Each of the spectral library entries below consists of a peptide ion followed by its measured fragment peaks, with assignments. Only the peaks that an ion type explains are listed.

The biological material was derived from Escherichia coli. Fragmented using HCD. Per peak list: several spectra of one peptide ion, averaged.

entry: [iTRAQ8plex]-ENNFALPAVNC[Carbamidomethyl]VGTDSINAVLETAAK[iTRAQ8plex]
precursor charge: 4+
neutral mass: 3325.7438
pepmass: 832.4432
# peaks
102.056 [8] imm. E
133.044 [7] imm. C(cam)
141.103 [27] PA-CO internal
169.098 [47] PA internal
186.089 [7] NA internal
243.135 [9] LE internal
268.167 [20] PAV internal
275.083 [12] NC[Carbamidomethyl] internal
285.158 [8] AVN internal
305.212 [17] cleaved tag
374.151 [8] VNC[Carbamidomethyl] internal
382.211 [19] PAVN internal
434.256 [15] b(1)
451.319 [69] y(1)
522.357 [63] y(2)
542.243 [9] PAVNC[Carbamidomethyl] internal
548.299 [8] b(2)
593.395 [27] y(3)
641.306 [8] PAVNC[Carbamidomethyl]V internal
662.344 [36] b(3)
694.443 [29] y(4)
781.419 [8] a(4)
805.475 [7] y(5)-H2O
809.413 [25] b(4)
823.487 [23] y(5)
852.458 [9] a(5)
880.451 [82] b(5)
936.573 [27] y(6)
965.544 [9] a(6)
993.536 [100] b(6)
1035.639 [8] y(7)
1161.625 [16] b(8)
1220.720 [7] y(9)
1260.696 [8] b(9)
P(correct): 99%

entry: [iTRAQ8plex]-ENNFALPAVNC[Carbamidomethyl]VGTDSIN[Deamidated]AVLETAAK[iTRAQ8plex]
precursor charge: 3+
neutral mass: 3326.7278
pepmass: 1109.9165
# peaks
133.044 [4] imm. C(cam)
141.103 [10] PA-CO internal
169.098 [19] PA internal
268.167 [9] PAV internal
275.082 [10] NC[Carbamidomethyl] internal
286.141 [5] N[Deamidated]AV internal
305.210 [9] cleaved tag
374.151 [7] VNC[Carbamidomethyl] internal
382.210 [15] PAVN internal
434.255 [15] b(1)
451.318 [31] y(1)
522.355 [23] y(2)
542.242 [7] PAVNC[Carbamidomethyl] internal
548.297 [5] b(2)
593.391 [13] y(3)
662.343 [12] b(3)
694.440 [18] y(4)
781.415 [7] a(4)
792.394 [3] b(4)-NH3
805.470 [3] y(5)-H2O
809.410 [21] b(4)
823.483 [16] y(5)
852.449 [6] a(5)
880.448 [59] b(5)
936.570 [22] y(6)
965.540 [8] a(6)
993.532 [100] b(6)
1035.636 [12] y(7)
1106.675 [7] y(8)
1161.621 [14] b(8)
1221.703 [23] y(9)
1260.694 [12] b(9)
1334.772 [3] y(10)
1374.723 [5] b(10)
1536.824 [3] y(12)
1694.897 [5] y(14)
P(correct): 99%